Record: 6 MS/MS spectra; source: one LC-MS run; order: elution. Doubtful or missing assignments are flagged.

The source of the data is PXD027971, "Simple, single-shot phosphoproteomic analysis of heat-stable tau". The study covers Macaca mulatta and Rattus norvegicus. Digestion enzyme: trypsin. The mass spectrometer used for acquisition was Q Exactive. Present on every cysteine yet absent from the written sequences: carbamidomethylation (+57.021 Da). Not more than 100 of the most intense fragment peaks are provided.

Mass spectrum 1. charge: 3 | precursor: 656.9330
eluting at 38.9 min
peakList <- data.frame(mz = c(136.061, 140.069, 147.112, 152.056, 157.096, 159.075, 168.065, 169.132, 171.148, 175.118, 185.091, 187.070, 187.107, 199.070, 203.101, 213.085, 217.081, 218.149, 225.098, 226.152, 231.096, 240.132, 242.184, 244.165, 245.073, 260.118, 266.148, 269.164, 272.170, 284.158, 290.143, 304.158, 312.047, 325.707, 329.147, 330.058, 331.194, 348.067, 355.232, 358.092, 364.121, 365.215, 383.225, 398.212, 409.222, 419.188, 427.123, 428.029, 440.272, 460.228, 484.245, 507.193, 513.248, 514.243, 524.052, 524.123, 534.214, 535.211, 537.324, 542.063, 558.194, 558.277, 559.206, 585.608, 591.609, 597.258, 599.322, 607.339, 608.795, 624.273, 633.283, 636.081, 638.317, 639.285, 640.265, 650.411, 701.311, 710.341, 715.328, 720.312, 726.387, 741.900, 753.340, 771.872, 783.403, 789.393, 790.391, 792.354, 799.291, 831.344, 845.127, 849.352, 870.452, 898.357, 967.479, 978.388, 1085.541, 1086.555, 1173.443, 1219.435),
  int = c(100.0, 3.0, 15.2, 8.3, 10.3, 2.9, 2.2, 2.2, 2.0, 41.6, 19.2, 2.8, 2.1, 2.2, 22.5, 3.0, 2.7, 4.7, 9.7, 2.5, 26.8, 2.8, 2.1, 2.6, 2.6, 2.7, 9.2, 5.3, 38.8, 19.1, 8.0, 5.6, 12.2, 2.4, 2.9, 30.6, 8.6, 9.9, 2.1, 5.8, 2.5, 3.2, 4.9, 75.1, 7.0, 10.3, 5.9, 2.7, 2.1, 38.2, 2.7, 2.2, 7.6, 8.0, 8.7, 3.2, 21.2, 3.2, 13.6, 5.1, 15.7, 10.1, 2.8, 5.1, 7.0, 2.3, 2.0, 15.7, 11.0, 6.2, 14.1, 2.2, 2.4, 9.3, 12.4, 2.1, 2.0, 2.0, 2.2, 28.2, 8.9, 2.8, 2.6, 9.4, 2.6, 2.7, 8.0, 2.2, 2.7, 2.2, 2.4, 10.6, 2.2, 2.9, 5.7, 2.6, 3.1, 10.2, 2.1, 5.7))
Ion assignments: 175.118 -> y(1) +R | 290.143 -> y(2) +D | 419.188 -> y(3) +E | 534.214 -> y(4) +D | 633.283 -> y(5) +V | 720.312 -> y(6) +S | 849.352 -> y(7) +E | 978.388 -> y(8) +E | 231.096 -> b(2) +TE | 831.344 -> y(7)-H2O | 213.085 -> b(2)-H2O | 203.101 -> a(2) | 624.273 -> prec-H3PO4(3+)
Rank 1: TELKKGS(+79.97)S(+79.97)EESVDEDR (fairly confident); alternatively T(+79.97)ELKKGS(+79.97)SEESVDEDR (doubtful); alternatively T(+79.97)ELKKGSS(+79.97)EESVDEDR (doubtful)

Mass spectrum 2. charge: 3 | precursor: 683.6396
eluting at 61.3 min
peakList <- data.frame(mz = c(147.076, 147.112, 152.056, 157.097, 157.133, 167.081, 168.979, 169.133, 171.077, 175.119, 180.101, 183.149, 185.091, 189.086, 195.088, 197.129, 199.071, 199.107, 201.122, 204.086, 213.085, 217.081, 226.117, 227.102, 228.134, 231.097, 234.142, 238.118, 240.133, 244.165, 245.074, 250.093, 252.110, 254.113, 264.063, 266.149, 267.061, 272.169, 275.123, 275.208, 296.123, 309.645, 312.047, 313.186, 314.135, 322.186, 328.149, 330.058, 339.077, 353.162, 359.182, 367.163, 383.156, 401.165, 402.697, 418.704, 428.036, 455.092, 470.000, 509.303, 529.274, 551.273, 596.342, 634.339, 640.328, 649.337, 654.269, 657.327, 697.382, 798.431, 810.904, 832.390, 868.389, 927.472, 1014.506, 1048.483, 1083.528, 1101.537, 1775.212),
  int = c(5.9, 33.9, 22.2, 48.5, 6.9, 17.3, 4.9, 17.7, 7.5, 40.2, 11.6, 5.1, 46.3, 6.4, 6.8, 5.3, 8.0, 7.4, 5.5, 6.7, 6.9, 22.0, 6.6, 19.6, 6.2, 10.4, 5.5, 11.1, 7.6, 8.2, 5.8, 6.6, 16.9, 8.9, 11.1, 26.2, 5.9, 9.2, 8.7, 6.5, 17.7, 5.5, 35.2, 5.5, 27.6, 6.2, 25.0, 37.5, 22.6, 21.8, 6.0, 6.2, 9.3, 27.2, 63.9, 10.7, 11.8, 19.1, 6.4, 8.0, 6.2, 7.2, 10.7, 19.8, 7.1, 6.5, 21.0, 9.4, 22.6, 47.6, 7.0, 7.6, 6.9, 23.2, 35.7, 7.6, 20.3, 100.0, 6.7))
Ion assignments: 147.112 -> y(1) +K | 275.208 -> y(2) +K | 509.303 -> y(4) +SF | 596.342 -> y(5) +S | 697.382 -> y(6) +T | 798.431 -> y(7) +T | 927.472 -> y(8) +E | 1014.506 -> y(9) +S | 1101.537 -> y(10) +S | 551.273 -> y(10)(2+) | 649.337 -> y(12)(2+) +PV | 868.389 -> y(16)(2+) | 185.091 -> b(2) +SP | 314.135 -> b(3) +E | 401.165 -> b(4) +S | 1083.528 -> y(10)-H2O | 640.328 -> y(12)-H2O(2+) | 167.081 -> b(2)-H2O | 296.123 -> b(3)-H2O | 383.156 -> b(4)-H2O | 654.269 -> b(7)-H3PO4 | 157.097 -> a(2) | 169.133 -> int(PV-CO) | 171.077 -> int(TS-H2O) | 189.086 -> int(TS) | 197.129 -> int(PV) | 199.071 -> int(ES-H2O) | 199.107 -> int(PE-CO) | 213.085 -> int(ET-H2O) | 217.081 -> int(ES) | 227.102 -> int(PE) | 231.097 -> int(ET)
Rank 1: SPESPSS(+79.97)PVSSETTSSFKK (leaning); alternatively SPESPS(+79.97)SPVSSETTSSFKK (doubtful)

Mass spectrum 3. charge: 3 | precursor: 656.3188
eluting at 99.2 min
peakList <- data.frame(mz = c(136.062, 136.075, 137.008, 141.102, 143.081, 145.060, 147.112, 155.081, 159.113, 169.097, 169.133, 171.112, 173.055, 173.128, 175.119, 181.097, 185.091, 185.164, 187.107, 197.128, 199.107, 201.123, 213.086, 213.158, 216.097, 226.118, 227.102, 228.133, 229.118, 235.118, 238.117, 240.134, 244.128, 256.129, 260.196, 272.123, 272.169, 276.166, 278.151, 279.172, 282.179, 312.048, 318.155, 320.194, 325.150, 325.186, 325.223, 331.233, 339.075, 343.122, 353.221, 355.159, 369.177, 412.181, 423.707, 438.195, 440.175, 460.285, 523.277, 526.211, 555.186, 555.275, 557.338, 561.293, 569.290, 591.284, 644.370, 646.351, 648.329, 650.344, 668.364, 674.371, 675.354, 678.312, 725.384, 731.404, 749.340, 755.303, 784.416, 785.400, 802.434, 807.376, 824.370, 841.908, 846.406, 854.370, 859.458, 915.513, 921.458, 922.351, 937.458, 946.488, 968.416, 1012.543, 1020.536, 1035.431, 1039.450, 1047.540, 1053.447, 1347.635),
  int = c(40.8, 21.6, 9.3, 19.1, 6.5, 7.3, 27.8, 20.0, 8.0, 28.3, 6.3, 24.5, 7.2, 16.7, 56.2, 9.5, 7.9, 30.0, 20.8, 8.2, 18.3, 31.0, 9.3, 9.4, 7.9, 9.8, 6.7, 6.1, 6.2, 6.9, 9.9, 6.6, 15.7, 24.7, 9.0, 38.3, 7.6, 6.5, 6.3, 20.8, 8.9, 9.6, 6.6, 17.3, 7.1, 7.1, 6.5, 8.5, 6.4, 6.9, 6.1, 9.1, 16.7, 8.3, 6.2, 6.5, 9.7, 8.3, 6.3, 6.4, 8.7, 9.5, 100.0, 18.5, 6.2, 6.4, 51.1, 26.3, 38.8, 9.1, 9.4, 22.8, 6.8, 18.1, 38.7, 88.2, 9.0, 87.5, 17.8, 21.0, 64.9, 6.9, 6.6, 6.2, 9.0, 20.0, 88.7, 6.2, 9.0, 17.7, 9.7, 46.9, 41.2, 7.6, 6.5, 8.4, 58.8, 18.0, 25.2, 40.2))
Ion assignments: 175.119 -> y(1) +R | 276.166 -> y(2) +T | 460.285 -> y(4) +AI | 557.338 -> y(5) +P | 279.172 -> y(5)(2+) | 644.370 -> y(6) +S | 731.404 -> y(7) +S | 802.434 -> y(8) +A | 859.458 -> y(9) +G | 946.488 -> y(10) +S | 1047.540 -> y(11) +T | 213.158 -> b(2) +VL | 282.179 -> b(3)-H2O | 353.221 -> b(4)-H2O | 555.275 -> b(6)-H3PO4 | 668.364 -> b(7)-H3PO4 | 725.384 -> b(8)-H3PO4 | 185.164 -> a(2) | 216.097 -> int(SGA) | 238.117 -> int(GPT-H2O) | 256.129 -> int(GPT) | 272.123 -> int(SSP)
Rank 1: VLSADS(+79.97)LGPTSGASSPAITR (tentative); alternatively VLS(+79.97)ADSLGPTSGASSPAITR (doubtful)

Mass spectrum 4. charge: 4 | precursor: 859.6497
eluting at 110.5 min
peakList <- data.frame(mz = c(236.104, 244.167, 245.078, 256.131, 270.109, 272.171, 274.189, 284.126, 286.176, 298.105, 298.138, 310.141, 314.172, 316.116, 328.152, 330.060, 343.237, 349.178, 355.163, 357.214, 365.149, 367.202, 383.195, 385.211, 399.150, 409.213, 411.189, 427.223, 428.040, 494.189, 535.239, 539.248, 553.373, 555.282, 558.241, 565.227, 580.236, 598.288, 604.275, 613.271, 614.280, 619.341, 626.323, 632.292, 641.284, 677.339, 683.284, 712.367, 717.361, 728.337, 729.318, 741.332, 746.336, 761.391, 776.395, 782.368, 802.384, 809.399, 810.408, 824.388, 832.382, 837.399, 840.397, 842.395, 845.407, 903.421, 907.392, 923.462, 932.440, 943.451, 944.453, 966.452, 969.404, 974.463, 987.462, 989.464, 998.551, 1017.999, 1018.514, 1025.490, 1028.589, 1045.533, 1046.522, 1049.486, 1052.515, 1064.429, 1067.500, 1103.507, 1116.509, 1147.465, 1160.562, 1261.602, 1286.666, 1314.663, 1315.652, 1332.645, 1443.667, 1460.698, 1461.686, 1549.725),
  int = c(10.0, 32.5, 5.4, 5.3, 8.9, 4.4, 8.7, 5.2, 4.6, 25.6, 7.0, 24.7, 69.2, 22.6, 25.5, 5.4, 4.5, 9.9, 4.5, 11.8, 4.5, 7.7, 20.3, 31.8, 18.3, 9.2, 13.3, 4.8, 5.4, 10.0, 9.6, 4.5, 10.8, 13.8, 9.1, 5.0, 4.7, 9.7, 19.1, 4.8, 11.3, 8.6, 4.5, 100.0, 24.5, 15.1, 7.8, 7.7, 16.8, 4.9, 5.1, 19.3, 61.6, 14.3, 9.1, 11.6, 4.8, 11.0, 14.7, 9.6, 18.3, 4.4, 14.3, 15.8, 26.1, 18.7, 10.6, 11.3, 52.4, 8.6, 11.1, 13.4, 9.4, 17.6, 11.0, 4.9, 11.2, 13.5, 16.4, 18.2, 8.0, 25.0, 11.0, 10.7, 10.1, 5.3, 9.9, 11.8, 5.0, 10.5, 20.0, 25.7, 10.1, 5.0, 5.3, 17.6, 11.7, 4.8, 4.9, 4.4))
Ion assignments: 349.178 -> y(3) +DSK | 535.239 -> y(5) +GE | 632.292 -> y(6) +P | 746.336 -> y(7) +N | 845.407 -> y(8) +V | 932.440 -> y(9) +S | 1045.533 -> y(10) +L | 1160.562 -> y(11) +D | 1261.602 -> y(12) +T | 1332.645 -> y(13) +A | 1460.698 -> y(14) +Q | 314.172 -> b(3) +AEL | 385.211 -> b(4) +A | 712.367 -> b(7) +PET | 614.280 -> y(6)-H2O | 728.337 -> y(7)-H2O | 729.318 -> y(7)-NH3 | 1443.667 -> y(14)-NH3 | 367.202 -> b(4)-H2O | 1025.490 -> b(10)-H3PO4 | 286.176 -> a(3) | 357.214 -> a(4) | 284.126 -> int(PGE) | 310.141 -> int(PET-H2O) | 328.152 -> int(PET) | 427.223 -> int(PVET) | 555.282 -> int(PETVQ) | 626.323 -> int(PETVQA)
Rank 1: AELAPETTET(+79.97)PVETPETVQATDLSVNPGEDSK (tentative); alternatively AELAPETTETPVET(+79.97)PETVQATDLSVNPGEDSK (doubtful); alternatively AELAPETT(+79.97)ETPVETPETVQATDLSVNPGEDSK (doubtful)

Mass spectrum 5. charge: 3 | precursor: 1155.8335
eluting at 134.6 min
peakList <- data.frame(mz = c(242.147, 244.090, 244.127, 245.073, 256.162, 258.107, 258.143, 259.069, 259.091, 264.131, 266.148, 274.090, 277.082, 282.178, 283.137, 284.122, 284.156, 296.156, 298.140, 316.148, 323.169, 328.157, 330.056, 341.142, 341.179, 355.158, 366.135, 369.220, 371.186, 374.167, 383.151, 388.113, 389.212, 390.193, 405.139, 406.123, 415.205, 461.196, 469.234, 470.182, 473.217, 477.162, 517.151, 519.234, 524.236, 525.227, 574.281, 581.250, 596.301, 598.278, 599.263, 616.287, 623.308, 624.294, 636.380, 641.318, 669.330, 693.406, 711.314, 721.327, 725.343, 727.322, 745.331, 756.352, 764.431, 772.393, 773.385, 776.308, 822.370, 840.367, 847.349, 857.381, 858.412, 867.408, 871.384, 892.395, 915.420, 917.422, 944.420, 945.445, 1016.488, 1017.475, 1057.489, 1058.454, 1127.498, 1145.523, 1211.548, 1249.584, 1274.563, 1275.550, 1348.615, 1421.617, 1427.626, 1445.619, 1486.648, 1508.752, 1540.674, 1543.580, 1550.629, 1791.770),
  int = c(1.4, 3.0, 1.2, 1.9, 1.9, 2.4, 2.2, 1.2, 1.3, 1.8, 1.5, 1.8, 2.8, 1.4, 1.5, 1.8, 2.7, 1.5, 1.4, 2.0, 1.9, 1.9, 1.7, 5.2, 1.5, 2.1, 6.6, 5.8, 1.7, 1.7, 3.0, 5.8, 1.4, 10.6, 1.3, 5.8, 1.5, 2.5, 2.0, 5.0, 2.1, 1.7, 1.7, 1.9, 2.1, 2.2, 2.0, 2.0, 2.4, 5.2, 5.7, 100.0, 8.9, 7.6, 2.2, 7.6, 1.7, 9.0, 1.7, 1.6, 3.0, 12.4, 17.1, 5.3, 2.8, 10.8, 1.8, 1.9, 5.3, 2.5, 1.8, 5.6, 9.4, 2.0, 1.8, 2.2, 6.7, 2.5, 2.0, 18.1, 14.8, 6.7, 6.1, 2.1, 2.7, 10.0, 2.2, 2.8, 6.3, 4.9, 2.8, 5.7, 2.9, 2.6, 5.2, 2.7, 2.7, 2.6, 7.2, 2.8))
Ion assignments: 390.193 -> y(3) +NEK | 519.234 -> y(4) +E | 616.287 -> y(5) +P | 745.331 -> y(6) +E | 858.412 -> y(7) +L | 945.445 -> y(8) +S | 473.217 -> y(8)(2+) | 1016.488 -> y(9) +A | 1145.523 -> y(10) +E | 1274.563 -> y(11) +E | 1421.617 -> y(12) +M(+15.99) | 711.314 -> y(12)(2+) | 1550.629 -> y(13) +E | 1791.770 -> y(15) +LQ | 641.318 -> b(6) | 756.352 -> b(7) +D | 857.381 -> b(8) +T | 944.420 -> b(9) +S | 258.143 -> y(2)-H2O | 598.278 -> y(5)-H2O | 599.263 -> y(5)-NH3 | 727.322 -> y(6)-H2O | 1127.498 -> y(10)-H2O | 1486.648 -> y(13)-CH4SO | 296.156 -> b(3)-H2O | 524.236 -> b(5)-H2O | 525.227 -> b(5)-NH3 | 623.308 -> b(6)-H2O | 624.294 -> b(6)-NH3 | 840.367 -> b(8)-NH3 | 1543.580 -> b(14)-H2O | 242.147 -> int(LQ) | 244.090 -> int(EN) | 258.107 -> int(QE) | 259.091 -> int(EE) | 277.082 -> int(EM(+15.99)) | 316.148 -> int(VDT) | 328.157 -> int(NNV) | 341.142 -> int(PEN) | 371.186 -> int(LQE) | 388.113 -> int(EM(+15.99)E-H2O) | 405.139 -> int(QEM(+15.99)) | 406.123 -> int(EM(+15.99)E) | 470.182 -> int(EPEN) | 477.162 -> int(M(+15.99)EEA)
Rank 1: EAINNVDTSSS(+79.97)DFTILQEM(+15.99)EEASLEPENEK (tentative); alternatively EAINNVDTSS(+79.97)SDFTILQEM(+15.99)EEASLEPENEK (tentative); alternatively EAINNVDTSSSDFT(+79.97)ILQEM(+15.99)EEASLEPENEK (doubtful); alternatively EAINNVDTS(+79.97)SSDFTILQEM(+15.99)EEASLEPENEK (doubtful)

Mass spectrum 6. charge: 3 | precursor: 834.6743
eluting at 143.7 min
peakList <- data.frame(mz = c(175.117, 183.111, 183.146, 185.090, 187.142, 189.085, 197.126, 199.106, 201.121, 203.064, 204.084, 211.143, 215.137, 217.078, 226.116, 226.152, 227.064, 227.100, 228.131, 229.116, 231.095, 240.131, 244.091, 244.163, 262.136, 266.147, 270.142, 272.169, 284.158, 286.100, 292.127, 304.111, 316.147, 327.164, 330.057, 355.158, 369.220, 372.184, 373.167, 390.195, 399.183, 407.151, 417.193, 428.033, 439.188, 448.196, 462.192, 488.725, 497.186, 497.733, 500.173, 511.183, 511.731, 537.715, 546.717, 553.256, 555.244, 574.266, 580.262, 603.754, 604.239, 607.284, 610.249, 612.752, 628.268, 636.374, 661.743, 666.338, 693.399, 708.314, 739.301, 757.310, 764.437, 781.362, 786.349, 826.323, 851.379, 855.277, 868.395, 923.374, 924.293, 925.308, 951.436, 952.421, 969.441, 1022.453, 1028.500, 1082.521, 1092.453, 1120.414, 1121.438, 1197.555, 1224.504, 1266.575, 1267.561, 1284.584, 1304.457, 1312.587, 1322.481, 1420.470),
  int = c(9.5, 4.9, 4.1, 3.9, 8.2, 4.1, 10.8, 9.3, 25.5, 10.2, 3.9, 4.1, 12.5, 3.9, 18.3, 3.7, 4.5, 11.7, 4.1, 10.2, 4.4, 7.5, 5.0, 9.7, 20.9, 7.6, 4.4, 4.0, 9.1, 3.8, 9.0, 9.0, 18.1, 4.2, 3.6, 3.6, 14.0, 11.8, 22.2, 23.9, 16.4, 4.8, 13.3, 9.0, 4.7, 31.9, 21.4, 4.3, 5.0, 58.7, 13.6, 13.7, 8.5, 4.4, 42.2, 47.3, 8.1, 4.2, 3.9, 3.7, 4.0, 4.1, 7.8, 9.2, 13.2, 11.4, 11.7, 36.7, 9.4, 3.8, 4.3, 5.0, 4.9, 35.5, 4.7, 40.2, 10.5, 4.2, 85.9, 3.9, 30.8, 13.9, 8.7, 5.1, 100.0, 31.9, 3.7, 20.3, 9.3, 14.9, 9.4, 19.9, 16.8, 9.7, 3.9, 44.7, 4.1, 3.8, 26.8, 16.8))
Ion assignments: 262.136 -> y(2) +DK | 390.195 -> y(3) +Q | 553.256 -> y(4) +Y | 666.338 -> y(5) +L | 781.362 -> y(6) +D | 868.395 -> y(7) +S | 969.441 -> y(8) +T | 1082.521 -> y(9) +L | 1197.555 -> y(10) +D | 1284.584 -> y(11) +S | 855.277 -> b(7) | 1420.470 -> b(12) | 372.184 -> y(3)-H2O | 373.167 -> y(3)-NH3 | 851.379 -> y(7)-NH3 | 951.436 -> y(8)-H2O | 952.421 -> y(8)-NH3 | 1266.575 -> y(11)-H2O | 1267.561 -> y(11)-NH3 | 500.173 -> b(5)-H3PO4 | 628.268 -> b(6)-H3PO4 | 757.310 -> b(7)-H3PO4 | 924.293 -> b(8)-H3PO4 | 511.183 -> b(9)-H3PO4(2+) | 1120.414 -> b(10)-H3PO4 | 1322.481 -> b(12)-H3PO4 | 661.743 -> b(12)-H3PO4(2+) | 187.142 -> int(LT-CO) | 189.085 -> int(TS) | 197.126 -> int(PV) | 201.121 -> int(DL-CO) | 203.064 -> int(SD) | 215.137 -> int(LT) | 229.116 -> int(DL) | 244.091 -> int(QD) | 266.147 -> int(PVS-H2O) | 284.158 -> int(PVS) | 286.100 -> int(TSD-H2O) | 292.127 -> int(YQ) | 304.111 -> int(TSD) | 316.147 -> int(SDL) | 399.183 -> int(PVSD) | 407.151 -> int(YQD) | 417.193 -> int(SDLT)
Rank 1: (-17.03)-QGFS(+79.97)DKES(+79.97)PVSDLTSDLYQDK (confident)